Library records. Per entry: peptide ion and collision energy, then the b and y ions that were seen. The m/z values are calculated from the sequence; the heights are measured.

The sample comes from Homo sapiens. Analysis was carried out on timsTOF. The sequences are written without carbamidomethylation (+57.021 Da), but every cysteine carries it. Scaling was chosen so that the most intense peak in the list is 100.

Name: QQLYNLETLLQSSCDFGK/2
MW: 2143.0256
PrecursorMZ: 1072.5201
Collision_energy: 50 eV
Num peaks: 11
370.208 96 b3
533.272 88 b4
626.260 56 y5
713.292 58 y6
760.399 75 b6
800.324 62 y7
889.441 12 b7
928.383 65 y8
1041.467 56 y9
1255.599 35 y11
1344.716 100 b11

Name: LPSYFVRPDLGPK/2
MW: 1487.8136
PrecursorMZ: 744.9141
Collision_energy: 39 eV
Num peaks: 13
298.176 69 b3
301.187 100 y3
414.271 61 y4
529.298 76 y5
608.308 10 b5
626.351 99 y6
782.452 22 y7
863.477 8 b7
881.520 82 y8
1028.589 35 y9
1075.557 65 b9
1191.652 66 y10
1278.684 65 y11

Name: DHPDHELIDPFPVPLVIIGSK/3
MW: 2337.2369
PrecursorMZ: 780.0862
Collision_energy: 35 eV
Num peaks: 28
253.093 41 b2
350.146 38 b3
366.141 49 b6++
404.250 20 y4
413.773 77 y8++
422.683 68 b7++
511.834 50 y10++
517.334 100 y5
536.738 94 b9++
585.265 48 b10++
585.368 49 y11++
616.403 13 y6
633.895 44 y12++
658.799 79 b11++
707.325 32 b12++
729.487 22 y7
731.274 28 b6
826.540 26 y8
844.358 28 b7
925.608 5 y9
957.442 47 b8
1022.661 69 y10
1043.583 29 y19++
1072.469 66 b9
1169.729 38 y11
1266.782 25 y12
1316.591 12 b11
1512.712 35 b13

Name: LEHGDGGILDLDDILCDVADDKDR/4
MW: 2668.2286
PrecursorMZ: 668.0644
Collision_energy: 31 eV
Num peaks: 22
380.193 44 b3
418.241 82 y3
446.730 77 b9++
533.268 38 y4
547.233 56 y9++
552.241 81 b5
603.775 65 y10++
648.295 32 y5
666.284 100 b7
717.830 66 y12++
719.332 35 y6
775.344 45 y13++
779.368 77 b8
818.400 23 y7
831.886 66 y14++
889.399 56 y15++
892.452 26 b9
933.427 74 y8
945.941 34 y16++
1007.479 33 b10
1093.458 47 y9
1206.542 54 y10

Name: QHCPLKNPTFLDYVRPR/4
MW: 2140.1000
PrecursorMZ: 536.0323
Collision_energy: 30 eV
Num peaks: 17
266.125 19 b2
345.706 43 y5++
426.155 28 b3
428.273 26 y3
527.341 38 y4
533.296 51 y8++
583.819 74 y9++
632.346 49 y10++
636.292 40 b5
689.367 52 y11++
690.405 21 y5
753.415 24 y12++
764.387 28 b6
805.432 22 y6
809.957 100 y13++
858.483 22 y14++
1065.584 27 y8